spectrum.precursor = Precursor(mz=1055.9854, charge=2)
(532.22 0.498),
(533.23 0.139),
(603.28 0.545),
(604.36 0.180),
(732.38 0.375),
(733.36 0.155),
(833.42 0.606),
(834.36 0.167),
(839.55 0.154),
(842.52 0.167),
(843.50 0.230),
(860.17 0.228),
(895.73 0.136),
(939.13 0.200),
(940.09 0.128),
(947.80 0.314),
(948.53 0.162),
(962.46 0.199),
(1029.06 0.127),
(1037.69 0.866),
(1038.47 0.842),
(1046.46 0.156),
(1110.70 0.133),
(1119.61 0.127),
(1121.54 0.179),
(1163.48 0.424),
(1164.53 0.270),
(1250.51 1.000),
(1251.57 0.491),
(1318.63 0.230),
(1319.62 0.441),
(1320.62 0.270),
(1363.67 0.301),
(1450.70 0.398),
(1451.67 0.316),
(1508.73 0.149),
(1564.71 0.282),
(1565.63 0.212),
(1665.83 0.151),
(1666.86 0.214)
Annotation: y5 532.22, y6 +A 603.28, y7 +E 732.38, y8 +T 833.42, y9 +E 962.46, y11 +NS 1163.48, y12 +S 1250.51, y13 +L 1363.67, y14 +S 1450.70, y15 +N 1564.71, y16 +T 1665.83, y19++ +SAA 947.80, y19-H2O++ 939.13, b9-H2O 842.52, b9-NH3 843.50, p-H2O++ 1046.46, y5 isotope 533.23, y6 isotope 604.36, y7 isotope 733.36, y8 isotope 834.36, y11 isotope 1164.53, y12 isotope 1251.57, y14 isotope 1451.67, y15 isotope 1565.63
Putative peptide: SQSAATNSLSNSETEAGSVNR as its M+1 isotope 80%; else SESAATNSLSNSETEAGSVNR 5%
More than one sequence is compatible with the scan.
Precursor neutral mass: 2109.956 Da (M+1 peak)

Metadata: Biological source: Magallana gigas. Sample details: material: gill mitochondria; extract: phosphoprotein-enriched mitochondrial proteins. Protein digestion was performed with trypsin. Fragment m/z values are accurate only to about 0.5.